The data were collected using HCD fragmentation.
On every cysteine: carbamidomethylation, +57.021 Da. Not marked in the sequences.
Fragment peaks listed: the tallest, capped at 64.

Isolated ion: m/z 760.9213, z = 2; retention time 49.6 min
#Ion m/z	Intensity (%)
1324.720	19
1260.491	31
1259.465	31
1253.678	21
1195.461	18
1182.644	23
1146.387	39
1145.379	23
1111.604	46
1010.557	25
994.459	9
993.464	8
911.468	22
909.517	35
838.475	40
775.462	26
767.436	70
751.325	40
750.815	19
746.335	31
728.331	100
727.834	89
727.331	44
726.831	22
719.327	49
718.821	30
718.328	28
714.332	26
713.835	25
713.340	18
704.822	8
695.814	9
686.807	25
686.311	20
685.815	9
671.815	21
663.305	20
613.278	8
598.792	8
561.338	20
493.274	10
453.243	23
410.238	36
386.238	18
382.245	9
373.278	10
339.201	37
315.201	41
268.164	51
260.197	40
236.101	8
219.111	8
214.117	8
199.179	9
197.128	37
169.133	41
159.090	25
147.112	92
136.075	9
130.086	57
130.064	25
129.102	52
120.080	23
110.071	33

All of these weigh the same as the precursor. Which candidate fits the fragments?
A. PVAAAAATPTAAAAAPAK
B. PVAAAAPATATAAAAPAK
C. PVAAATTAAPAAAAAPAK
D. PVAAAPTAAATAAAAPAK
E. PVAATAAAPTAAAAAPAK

Option C. b and y ions with a match: 11 for A, 11 for B, 15 for C, 11 for D and 10 for E.

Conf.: secure
Fragment matches:
ion	m/z
y_1	147.11
y_9	767.44
y_1-NH3	130.09
y_1-H2O	129.10
b_3	268.16
y_13	1111.60
a_2	169.13
y_3	315.20
y_10	838.48
b_2	197.13
b_4	339.20
b_5	410.24
y_11	909.52
y_12	1010.56
y_14	1182.64
int. PAAAAA	453.24
y_15	1253.68
y_16	1324.72
y_4	386.24
b_6-H2O	493.27
a_5	382.25
int. AAA	214.12